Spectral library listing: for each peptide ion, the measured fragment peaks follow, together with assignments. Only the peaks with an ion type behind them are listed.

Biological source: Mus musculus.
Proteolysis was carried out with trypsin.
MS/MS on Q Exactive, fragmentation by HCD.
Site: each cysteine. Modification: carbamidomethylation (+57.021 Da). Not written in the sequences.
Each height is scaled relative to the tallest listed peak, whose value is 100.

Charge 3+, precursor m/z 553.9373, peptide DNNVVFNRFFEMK
```
> [120.081, 36] "F immonium"
> [129.103, 48] "y1-H2O"
> [130.087, 30] "y1-NH3"
> [147.113, 47] "y1"
> [171.149, 8] "int VV-CO"
> [186.124, 23] "int NV-CO"
> [199.145, 3] "int VV"
> [202.083, 9] "a2"
> [212.067, 19] "b2-H2O"
> [213.051, 17] "b2-NH3"
> [214.119, 11] "int NV"
> [229.094, 5] "int NN"
> [230.078, 62] "b2"
> [260.143, 6] "y2-H2O"
> [278.154, 70] "y2"
> [326.110, 8] "b3-H2O"
> [327.094, 22] "b3-NH3"
> [344.121, 23] "b3"
> [389.186, 7] "y3-H2O"
> [407.199, 6] "y3"
> [426.162, 3] "b4-NH3"
> [443.189, 8] "b4"
> [486.242, 12] "y7^2+"
> [551.264, 3] "y8-NH3^2+"
> [559.778, 82] "y8^2+"
> [609.311, 100] "y9^2+"
> [658.846, 34] "y10^2+"
> [701.338, 3] "y5"
> [707.353, 12] "y11-NH3^2+"
> [715.867, 31] "y11^2+"
> [971.471, 6] "y7"
> [1118.544, 18] "y8"
> [1217.617, 8] "y9"
```
Conf.: 99%

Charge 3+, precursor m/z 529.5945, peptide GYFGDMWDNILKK
```
> [120.081, 69] "F immonium"
> [129.103, 17] "y1-H2O"
> [130.087, 9] "y1-NH3"
> [136.076, 79] "Y immonium"
> [147.113, 10] "y1"
> [159.092, 10] "W immonium"
> [177.103, 2] "int FG-CO"
> [193.098, 100] "a2"
> [205.098, 6] "int FG"
> [221.092, 10] "b2"
> [228.135, 2] "int NI"
> [242.186, 4] "int LK"
> [257.199, 2] "y2-H2O"
> [275.209, 11] "y2"
> [304.097, 2] "int GDM"
> [320.125, 23] "int FGD"
> [343.162, 2] "int DNI"
> [388.292, 7] "y3"
> [450.252, 1] "y7-NH3^2+"
> [458.765, 5] "y7^2+"
> [501.378, 1] "y4"
> [524.288, 10] "y8^2+"
> [581.801, 5] "y9^2+"
> [610.314, 19] "y10^2+"
> [615.426, 8] "y5"
> [675.339, 2] "y11-NH3^2+"
> [683.846, 23] "y11^2+"
> [684.347, 23] "y11^2+ iso1"
> [730.447, 12] "y6"
> [899.501, 2] "y7-NH3"
> [916.527, 21] "y7"
> [1047.573, 4] "y8"
> [1162.605, 2] "y9"
> [1219.617, 6] "y10"
```
Conf.: 99%

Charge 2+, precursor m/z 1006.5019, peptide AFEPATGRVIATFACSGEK
```
> [147.113, 14] "y1"
> [191.119, 18] "a2"
> [219.114, 18] "b2"
> [258.146, 3] "y2-H2O"
> [333.178, 16] "y3"
> [348.155, 3] "b3"
> [420.211, 19] "y4"
> [580.241, 23] "y5"
> [651.279, 22] "y6"
> [748.880, 3] "y14^2+"
> [798.348, 13] "y7"
> [824.418, 10] "y16-NH3^2+"
> [832.927, 100] "y16^2+"
> [897.443, 14] "y17^2+"
> [899.393, 16] "y8"
> [929.492, 3] "b9"
> [933.446, 4] "b18^2+"
> [970.436, 19] "y9"
> [997.491, 30] "precursor-H2O^2+"
> [1014.570, 4] "a10"
> [1042.572, 15] "b10"
> [1083.530, 4] "y10"
> [1113.609, 18] "b11"
> [1214.666, 10] "b12"
> [1333.734, 3] "a13"
> [1361.728, 16] "b13"
> [1432.758, 18] "b14"
> [1592.789, 13] "b15"
> [1664.832, 17] "y16"
> [1679.840, 12] "b16"
> [1865.886, 11] "b18"
```
Conf.: 99%

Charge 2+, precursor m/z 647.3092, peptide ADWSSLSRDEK
```
> [129.103, 32] "y1-H2O"
> [130.087, 25] "y1-NH3"
> [147.113, 42] "y1"
> [159.079, 4] "a2"
> [159.092, 100] "W immonium"
> [187.071, 9] "b2"
> [258.146, 36] "y2-H2O"
> [274.119, 4] "int WS"
> [276.156, 47] "y2"
> [373.150, 9] "b3"
> [460.182, 8] "b4"
> [461.234, 9] "y8^2+"
> [545.266, 3] "y9-H2O^2+"
> [545.762, 8] "y9-NH3^2+"
> [554.277, 77] "y9^2+"
> [611.792, 19] "y10^2+"
> [634.317, 21] "y5"
> [638.306, 15] "precursor-H2O^2+"
> [747.401, 15] "y6"
> [816.419, 6] "y7-H2O"
> [834.432, 41] "y7"
> [903.438, 8] "b8"
> [921.467, 56] "y8"
> [1018.458, 40] "b9"
> [1107.562, 13] "y9"
> [1147.484, 9] "b10"
```
Conf.: 99%

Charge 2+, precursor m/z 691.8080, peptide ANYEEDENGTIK
```
> [129.102, 23] "y1-H2O"
> [136.076, 60] "Y immonium"
> [147.113, 29] "y1"
> [169.061, 14] "b2-NH3"
> [186.087, 100] "b2"
> [349.149, 21] "b3"
> [532.311, 18] "y5"
> [776.374, 72] "y7"
> [905.414, 91] "y8"
> [1034.452, 91] "y9"
> [1197.531, 44] "y10"
```
Conf.: 99%